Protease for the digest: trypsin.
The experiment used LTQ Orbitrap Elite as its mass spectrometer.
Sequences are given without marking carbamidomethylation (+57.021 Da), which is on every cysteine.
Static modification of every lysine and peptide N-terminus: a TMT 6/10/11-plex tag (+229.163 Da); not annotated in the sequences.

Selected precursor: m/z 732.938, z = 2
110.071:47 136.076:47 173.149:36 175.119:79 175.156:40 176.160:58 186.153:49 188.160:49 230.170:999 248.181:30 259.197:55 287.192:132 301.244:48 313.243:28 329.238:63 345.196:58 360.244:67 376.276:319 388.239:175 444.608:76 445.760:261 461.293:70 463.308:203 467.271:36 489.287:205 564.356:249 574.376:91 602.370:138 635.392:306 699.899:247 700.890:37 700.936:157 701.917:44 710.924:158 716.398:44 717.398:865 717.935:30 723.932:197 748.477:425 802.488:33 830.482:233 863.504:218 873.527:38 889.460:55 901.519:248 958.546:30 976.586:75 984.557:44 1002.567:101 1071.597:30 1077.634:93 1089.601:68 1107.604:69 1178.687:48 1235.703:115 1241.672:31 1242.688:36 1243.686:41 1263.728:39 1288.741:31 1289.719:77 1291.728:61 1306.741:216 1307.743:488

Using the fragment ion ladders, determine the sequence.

Given a precursor m/z of 732.938 and a charge of 2+, the neutral mass equals 1463.861 Da.

With water plus a proton (19.018) as the starting point, the y ladder from the C-terminus reads:
y1 376.276: +357.258 = K(+229.16)
y2 463.308: +87.032 = S
y3 564.356: +101.048 = T
y4 635.392: +71.036 = A
y5 748.477: +113.085 = L/I
y6 863.504: +115.027 = D
y7 976.586: +113.082 = L/I
y8 1077.634: +101.048 = T
y9 1178.687: +101.053 = T
Last y -> MH+ (whole peptide): 286.18 = G with the terminal +229.16

Series: b; read from: N-terminus; start: a proton (1.007):
b1 287.192: +286.185 = G with the terminal +229.16
b2 388.239: +101.047 = T
b3 489.287: +101.048 = T
b4 602.370: +113.083 = L/I
b5 717.398: +115.028 = D
b6 830.482: +113.084 = L/I
b7 901.519: +71.037 = A
b8 1002.567: +101.048 = T
b9 1089.601: +87.034 = S
Beyond the last b ion, up to the whole peptide (MH+, less water): 357.26 = K(+229.16)

The matched sequence, GTTLDLATSK, has a theoretical mass of 1463.860 Da. These steps cannot tell L from I.

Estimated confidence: very high, 99%
Labelled peaks: y1 = 376.28; y2 = 463.31; y3 = 564.36; y4 = 635.39; y5 = 748.48; y6 = 863.50; y7 = 976.59; y8 = 1077.63; y9 = 1178.69; b1 = 287.19; b2 = 388.24; b3 = 489.29; b4 = 602.37; b5 = 717.40; b6 = 830.48; b7 = 901.52; b8 = 1002.57; b9 = 1089.60; b8-H2O = 984.56; b9-H2O = 1071.60; a1 = 259.20; a2 = 360.24; a3 = 461.29; a4 = 574.38; a6 = 802.49; a7 = 873.53; prec-H2O^2 = 723.93; whole tag = 230.17